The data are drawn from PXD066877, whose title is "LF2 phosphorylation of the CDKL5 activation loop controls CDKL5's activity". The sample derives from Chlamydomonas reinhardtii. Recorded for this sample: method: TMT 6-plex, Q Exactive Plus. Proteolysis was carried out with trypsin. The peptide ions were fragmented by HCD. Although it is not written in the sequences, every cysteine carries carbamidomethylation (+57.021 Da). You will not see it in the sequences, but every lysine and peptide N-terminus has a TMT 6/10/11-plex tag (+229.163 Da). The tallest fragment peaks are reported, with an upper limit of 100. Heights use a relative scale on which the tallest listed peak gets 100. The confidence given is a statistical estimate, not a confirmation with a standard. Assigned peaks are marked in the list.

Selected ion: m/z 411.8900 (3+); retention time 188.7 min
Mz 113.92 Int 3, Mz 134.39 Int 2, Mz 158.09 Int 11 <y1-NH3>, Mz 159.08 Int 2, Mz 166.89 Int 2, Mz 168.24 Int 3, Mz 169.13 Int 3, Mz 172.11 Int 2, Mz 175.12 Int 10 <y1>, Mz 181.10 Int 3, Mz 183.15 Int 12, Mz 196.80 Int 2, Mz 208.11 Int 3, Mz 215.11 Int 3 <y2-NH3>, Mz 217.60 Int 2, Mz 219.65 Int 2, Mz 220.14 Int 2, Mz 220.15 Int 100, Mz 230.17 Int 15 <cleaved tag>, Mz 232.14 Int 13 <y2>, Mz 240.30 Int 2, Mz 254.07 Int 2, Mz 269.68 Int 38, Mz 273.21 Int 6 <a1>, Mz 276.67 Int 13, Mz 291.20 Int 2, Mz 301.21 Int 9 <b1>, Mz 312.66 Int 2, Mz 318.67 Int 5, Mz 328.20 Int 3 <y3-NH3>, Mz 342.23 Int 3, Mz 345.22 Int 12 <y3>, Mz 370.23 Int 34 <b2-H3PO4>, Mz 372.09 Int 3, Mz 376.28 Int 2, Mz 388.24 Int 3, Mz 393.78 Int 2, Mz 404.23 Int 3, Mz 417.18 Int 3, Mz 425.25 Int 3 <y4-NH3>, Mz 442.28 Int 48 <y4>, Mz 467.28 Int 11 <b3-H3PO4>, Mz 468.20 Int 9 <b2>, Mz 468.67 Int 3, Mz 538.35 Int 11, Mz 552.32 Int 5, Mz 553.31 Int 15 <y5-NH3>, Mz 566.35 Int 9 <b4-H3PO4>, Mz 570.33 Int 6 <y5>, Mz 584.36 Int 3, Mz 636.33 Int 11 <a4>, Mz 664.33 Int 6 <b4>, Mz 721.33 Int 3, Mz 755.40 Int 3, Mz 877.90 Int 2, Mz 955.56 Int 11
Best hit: AS[Phospho]PVQPLGR
Reliability: 0.99
Not ruled out: -
Molecular formula: C48[13C]4H90N14[15N]O17P; Theoretical neutral mass: 1232.6481 Da; Precursor error: +0.0 ppm; Backbone bonds with an ion: 7 of 8; From protein: Cilia- and flagella-associated protein 74 (CFAP74, D4P3R7); Position in protein: 1253-1261; Order not fixed by the main ion series: P3-V4